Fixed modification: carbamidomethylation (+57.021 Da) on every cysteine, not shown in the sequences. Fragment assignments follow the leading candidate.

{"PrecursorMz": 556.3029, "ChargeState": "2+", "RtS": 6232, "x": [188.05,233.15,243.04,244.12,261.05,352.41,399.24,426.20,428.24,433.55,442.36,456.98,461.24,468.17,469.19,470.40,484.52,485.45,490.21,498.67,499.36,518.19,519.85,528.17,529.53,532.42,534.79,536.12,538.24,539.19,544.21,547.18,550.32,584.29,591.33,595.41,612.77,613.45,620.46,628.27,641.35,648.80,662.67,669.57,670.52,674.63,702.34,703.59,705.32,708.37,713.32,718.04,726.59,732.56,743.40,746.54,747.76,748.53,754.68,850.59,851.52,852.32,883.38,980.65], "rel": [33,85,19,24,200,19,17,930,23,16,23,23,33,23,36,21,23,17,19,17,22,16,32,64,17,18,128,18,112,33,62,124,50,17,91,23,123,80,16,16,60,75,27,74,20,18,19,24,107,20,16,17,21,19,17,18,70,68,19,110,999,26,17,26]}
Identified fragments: 528.17 y4, 641.35 y5 +L, 851.52 y7 +PI, 426.20 y7++, 980.65 y8 +E, 261.05 b2 +ME, 233.15 a2, 547.18 precursor-H2O++
Putative IDs: {"MEPILEMIK(+8.01)": "confident, 99%"}
Precursor error: +0.4 ppm
Share of listed intensity explained: 55%
Bonds covered: 4 of 8
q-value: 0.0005
From protein: Uncharacterized protein (NWMN_1278, A0A0H3K8J2)
Position in protein: 1-9
Neutral mass: 1110.591 Da
Stretches of unproven order: P3-I4, E6-K9

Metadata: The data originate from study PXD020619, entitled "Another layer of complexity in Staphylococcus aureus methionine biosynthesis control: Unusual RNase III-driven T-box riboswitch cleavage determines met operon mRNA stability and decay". The sample comes from Staphylococcus aureus subsp. aureus str. Newman. Proteolytic enzyme: trypsin. Precursor fragmentation: CID. Fragments were measured at unit resolution, so match them within 0.5 m/z.